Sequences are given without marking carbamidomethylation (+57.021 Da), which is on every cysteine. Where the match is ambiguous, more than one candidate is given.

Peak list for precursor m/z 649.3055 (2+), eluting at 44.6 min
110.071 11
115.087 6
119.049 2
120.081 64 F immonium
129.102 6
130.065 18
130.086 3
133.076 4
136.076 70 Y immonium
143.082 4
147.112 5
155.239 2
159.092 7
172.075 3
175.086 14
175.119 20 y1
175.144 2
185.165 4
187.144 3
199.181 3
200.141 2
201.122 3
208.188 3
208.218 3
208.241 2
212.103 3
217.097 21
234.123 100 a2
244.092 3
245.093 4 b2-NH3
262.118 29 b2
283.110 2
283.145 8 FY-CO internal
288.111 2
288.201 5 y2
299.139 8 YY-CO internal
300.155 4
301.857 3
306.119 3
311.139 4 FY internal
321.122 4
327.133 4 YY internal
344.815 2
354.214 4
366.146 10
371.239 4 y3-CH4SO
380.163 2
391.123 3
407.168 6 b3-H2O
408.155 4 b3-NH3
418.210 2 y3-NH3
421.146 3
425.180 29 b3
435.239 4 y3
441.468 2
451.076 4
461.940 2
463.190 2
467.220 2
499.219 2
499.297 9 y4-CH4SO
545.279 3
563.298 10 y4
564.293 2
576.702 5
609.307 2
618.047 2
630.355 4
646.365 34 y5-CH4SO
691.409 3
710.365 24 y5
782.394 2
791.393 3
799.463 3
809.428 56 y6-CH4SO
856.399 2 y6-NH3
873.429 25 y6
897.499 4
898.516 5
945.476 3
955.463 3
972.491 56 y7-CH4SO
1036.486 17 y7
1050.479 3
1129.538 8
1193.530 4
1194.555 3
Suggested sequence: NFYYFQM[+15.9949]LR
Confidence: near certain
Modified residues: oxidation on M7; Elemental formula: C62H84N14O15S; Mass error: +0.2 ppm; Explained intensity: 70%; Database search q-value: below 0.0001; Neutral mass: 1296.596 Da; Stretches of unproven order: N1-F2

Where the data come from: Proteins were proteolysed with trypsin. Instrument = Q Exactive; fragmentation = HCD.